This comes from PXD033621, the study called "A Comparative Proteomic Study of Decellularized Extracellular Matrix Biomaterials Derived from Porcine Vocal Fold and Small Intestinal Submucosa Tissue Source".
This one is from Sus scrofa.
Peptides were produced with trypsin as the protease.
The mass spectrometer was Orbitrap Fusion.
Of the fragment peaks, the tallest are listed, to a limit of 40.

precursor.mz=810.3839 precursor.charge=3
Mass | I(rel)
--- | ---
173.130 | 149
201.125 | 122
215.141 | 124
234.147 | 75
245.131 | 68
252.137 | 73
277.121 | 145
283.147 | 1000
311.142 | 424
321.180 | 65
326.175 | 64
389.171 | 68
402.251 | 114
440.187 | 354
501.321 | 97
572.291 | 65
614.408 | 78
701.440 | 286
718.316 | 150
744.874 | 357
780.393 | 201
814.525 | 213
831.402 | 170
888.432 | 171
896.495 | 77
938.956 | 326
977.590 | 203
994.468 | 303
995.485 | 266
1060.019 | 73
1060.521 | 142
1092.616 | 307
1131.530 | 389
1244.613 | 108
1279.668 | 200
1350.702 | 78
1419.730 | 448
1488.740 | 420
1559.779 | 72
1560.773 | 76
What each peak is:
- 234.15: y2 +SK
- 321.18: y3 +S
- 718.32: y6 +SM(diox)F
- 831.40: y7 +L
- 994.47: y8 +Y
- 1131.53: y9 +H
- 1244.61: y10 +L
- 1488.74: y12 +PF
- 744.87: y12++
- 1559.78: y13 +A
- 780.39: y13++
- 888.43: y15++ +SE
- 938.96: y16++ +T
- 1060.02: y18++ +EI
- 311.14: b2 +YF
- 440.19: b3 +E
- 283.15: a2
- 173.13: internal-LS-CO
- 201.13: internal-LS
- 215.14: internal-IT
- 245.13: internal-PF
- 277.12: internal-FE
- 389.17: internal-TSEA
- 1060.52: y18++ iso1
- 1560.77: y13 iso1
Rank 1: YFEITSEAPFLHYLSM(diox)FSSK (85%)
PTMs: dioxidation on M16
Mass error: +0.1 ppm
Bond coverage: 13 of 19
Stretches of unproven order: Y1-F2, S6-E7, P9-F10, S15-F17, S19-K20